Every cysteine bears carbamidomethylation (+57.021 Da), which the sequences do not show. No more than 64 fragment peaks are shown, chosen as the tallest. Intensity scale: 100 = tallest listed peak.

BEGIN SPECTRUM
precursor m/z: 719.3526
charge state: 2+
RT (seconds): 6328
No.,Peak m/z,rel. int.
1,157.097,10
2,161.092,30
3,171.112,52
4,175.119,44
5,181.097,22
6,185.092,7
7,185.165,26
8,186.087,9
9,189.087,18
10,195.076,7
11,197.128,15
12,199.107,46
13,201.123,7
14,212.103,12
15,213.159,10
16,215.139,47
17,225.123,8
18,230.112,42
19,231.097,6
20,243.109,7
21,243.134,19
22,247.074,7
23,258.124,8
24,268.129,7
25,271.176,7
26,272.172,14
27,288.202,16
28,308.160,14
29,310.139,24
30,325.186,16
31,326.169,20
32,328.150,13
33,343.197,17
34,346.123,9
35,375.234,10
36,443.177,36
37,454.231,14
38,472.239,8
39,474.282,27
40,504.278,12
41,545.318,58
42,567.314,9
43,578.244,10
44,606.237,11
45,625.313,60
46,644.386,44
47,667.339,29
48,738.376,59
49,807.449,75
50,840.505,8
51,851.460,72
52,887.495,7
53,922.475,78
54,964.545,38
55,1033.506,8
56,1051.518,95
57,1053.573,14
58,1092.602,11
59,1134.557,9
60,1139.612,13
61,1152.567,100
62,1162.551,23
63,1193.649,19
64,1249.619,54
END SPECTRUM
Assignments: 175.119 [y1 +R] | 288.202 [y2 +L] | 474.282 [y3 +W] | 545.318 [y4 +A] | 644.386 [y5 +V] | 807.449 [y6 +Y] | 922.475 [y7 +D] | 1051.518 [y8 +E] | 1152.567 [y9 +T] | 1249.619 [y10 +P] | 625.313 [y10^2] | 189.087 [b2 +TS] | 271.176 [y2-17] | 1033.506 [y8-18] | 1134.557 [y9-18] | 268.129 [b3-18] | 161.092 [a2] | 157.097 [SP-28 internal] | 171.112 [VA internal] | 181.097 [PT-18 internal] | 185.092 [SP internal] | 199.107 [PT internal] | 231.097 [TE internal] | 258.124 [AW internal] | 310.139 [PTE-18 internal] | 328.150 [PTE internal] | 346.123 [TED internal] | 443.177 [PTED internal] | 606.237 [PTEDY internal]
Top hit: TSPTEDYVAWLR
Estimated confidence: secure
Modifications: none
Chemical formula: C65H96N16O21
Error: -2.0 ppm
Intensity explained: 60%
Organism: Ruegeria pomeroyi
Precursor neutral mass: 1436.691 Da
Apparently also in the isolation window: EITQLLAYEVTR, charge 2, m/z 718.39; its peaks: 243.134 [b2] | 375.234 [y3] | 472.239 [b4] | 504.278 [y4] | 667.339 [y5] | 738.376 [y6] | 851.460 [y7] | 964.545 [y8] | 1092.602 [y9] | 1193.649 [y10]

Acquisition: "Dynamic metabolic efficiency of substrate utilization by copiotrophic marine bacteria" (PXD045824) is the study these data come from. The study's record names Alteromonas macleodii and Ruegeria pomeroyi DSS-3. The sample: strain: DSS-3; material: cells; medium: acetate. The protease used was trypsin. Measurements were performed with Orbitrap Fusion as the instrument.